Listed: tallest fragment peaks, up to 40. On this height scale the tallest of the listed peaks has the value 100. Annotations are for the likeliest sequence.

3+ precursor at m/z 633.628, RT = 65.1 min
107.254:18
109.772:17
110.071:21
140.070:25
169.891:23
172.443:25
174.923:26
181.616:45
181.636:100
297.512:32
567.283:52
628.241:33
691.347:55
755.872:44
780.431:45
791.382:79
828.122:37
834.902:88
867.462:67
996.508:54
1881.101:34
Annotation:
110.071: imm(H)
567.283: y9²⁺
691.347: y11²⁺
755.872: y12²⁺
780.431: y6
791.382: y13²⁺
834.902: y14²⁺
867.462: y7
996.508: y8
Leading candidate: ETSAEFTHESYETVLR (confidence 99%)
Calculated mass: 1897.8694 Da | Share of listed intensity explained: 55% | Bonds covered: 8 of 15 | Neutral mass: 1897.862 Da | Residues whose order the peaks leave open: E1-T2, F6-T7, Y11-R16

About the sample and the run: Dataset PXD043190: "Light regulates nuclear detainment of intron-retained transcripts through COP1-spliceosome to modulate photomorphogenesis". Source species: Arabidopsis thaliana. Conditions of this sample: genotype: DCS2 overexpression (YFP tag); treatment: immunoprecipitation bait DCS2 (YFP tag). Digestion protease: trypsin. Measured on Orbitrap Fusion (HCD).